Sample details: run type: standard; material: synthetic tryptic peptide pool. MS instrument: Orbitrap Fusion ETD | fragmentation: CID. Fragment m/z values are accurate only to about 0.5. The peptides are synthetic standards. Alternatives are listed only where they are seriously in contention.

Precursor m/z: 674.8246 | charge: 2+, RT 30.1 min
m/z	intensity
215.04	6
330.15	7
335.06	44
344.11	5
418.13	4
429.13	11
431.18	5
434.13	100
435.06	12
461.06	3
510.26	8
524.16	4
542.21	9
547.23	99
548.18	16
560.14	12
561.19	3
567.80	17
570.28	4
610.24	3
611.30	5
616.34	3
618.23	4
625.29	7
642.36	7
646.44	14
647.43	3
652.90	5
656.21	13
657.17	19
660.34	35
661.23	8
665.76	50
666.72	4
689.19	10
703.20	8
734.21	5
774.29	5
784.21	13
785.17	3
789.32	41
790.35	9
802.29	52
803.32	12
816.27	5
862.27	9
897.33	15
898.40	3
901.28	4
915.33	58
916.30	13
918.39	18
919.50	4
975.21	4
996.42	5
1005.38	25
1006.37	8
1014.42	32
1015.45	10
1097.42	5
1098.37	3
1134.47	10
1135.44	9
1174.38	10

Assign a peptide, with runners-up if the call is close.
VDESEEIIVC[Carbamidomethyl]R (confidence 0.99)

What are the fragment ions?
  215.04 b2
  335.06 y2
  344.11 b3
  431.18 b4
  434.13 y3
  435.06 y3 M+1
  542.21 b5-H2O
  547.23 y4
  548.18 y4 M+1
  560.14 b5
  561.19 b5 M+1
  567.80 y9(2+)
  625.29 y10(2+)
  642.36 y5-H2O
  660.34 y5
  665.76 p-H2O(2+)
  689.19 b6
  774.29 a7
  784.21 b7-H2O
  785.17 b7-H2O M+1
  789.32 y6
  790.35 y6 M+1
  802.29 b7
  803.32 b7 M+1
  897.33 b8-H2O
  898.40 b8-H2O M+1
  901.28 y7-NH3
  915.33 b8
  916.30 b8 M+1
  918.39 y7
  919.50 y7 M+1
  996.42 b9-H2O
  1005.38 y8
  1006.37 y8 M+1
  1014.42 b9
  1015.45 b9 M+1
  1134.47 y9
  1174.38 b10

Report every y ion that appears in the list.
y2, y3, y4, y5, y6, y7, y8, y9 and y10.

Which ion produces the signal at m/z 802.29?
Ion: b7. m/z: 802.29. Corresponds to the first 7 residues (VDESEEI), charge 1+.

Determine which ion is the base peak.
Identity of m/z 434.13: y3 - the last 3 residues (VCR), charge 1+.

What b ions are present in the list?
b2, b3, b4, b5, b6, b7, b8, b9 and b10.